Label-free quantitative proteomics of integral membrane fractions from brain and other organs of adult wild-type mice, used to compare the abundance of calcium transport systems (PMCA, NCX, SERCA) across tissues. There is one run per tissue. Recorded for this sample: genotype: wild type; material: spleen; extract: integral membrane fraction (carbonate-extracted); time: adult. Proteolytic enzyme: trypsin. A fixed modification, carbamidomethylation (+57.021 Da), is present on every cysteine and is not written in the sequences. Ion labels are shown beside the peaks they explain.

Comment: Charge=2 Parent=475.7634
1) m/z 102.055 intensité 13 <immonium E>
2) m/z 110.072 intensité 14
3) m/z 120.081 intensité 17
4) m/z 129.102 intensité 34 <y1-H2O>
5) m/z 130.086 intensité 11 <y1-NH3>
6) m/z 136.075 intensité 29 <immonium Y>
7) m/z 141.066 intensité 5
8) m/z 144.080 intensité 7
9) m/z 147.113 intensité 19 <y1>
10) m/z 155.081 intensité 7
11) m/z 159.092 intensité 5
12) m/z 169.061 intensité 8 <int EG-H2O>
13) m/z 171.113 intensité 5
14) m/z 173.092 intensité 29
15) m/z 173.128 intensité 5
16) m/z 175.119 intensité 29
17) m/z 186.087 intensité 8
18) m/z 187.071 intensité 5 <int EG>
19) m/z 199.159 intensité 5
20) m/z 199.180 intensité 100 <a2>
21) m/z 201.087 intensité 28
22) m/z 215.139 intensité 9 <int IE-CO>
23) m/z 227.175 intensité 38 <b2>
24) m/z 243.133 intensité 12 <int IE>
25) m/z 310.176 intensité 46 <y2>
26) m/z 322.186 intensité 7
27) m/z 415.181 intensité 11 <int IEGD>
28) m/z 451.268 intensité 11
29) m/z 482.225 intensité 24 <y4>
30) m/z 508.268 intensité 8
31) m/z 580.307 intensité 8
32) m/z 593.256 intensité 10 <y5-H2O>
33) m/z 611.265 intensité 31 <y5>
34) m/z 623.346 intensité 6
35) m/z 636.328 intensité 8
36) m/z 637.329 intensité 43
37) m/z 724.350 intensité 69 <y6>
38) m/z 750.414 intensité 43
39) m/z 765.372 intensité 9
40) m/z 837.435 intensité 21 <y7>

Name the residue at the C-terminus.
Lysine, i.e. K.

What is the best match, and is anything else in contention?
LLIEGDYK
Match probability: 0.99

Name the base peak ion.
m/z 199.180 is identified as a2, representing the first 2 residues (LL), charge 1+, minus CO.

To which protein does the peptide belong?
Interferon-induced very large GTPase 1 (Gvin1, Q80SU7), residues 814 to 821; it is shared, with other genes numbering 1.